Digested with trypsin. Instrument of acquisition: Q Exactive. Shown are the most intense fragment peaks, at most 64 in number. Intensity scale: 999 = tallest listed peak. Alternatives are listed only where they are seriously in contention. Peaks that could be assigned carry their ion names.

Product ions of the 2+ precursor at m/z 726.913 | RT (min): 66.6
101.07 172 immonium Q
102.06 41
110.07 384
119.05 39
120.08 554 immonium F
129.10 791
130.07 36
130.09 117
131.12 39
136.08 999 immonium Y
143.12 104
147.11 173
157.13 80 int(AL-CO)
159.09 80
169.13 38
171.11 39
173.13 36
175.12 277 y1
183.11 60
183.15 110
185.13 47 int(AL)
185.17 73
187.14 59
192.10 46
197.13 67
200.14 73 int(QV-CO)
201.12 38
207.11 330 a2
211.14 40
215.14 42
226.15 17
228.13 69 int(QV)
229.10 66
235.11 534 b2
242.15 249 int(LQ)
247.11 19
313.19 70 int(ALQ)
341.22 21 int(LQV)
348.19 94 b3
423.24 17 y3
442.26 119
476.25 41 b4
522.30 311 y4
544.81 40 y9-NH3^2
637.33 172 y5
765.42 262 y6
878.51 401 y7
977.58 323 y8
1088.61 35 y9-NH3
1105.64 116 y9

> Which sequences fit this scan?
YALQVIKDVFTR (high)

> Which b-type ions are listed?
b2, b3 and b4.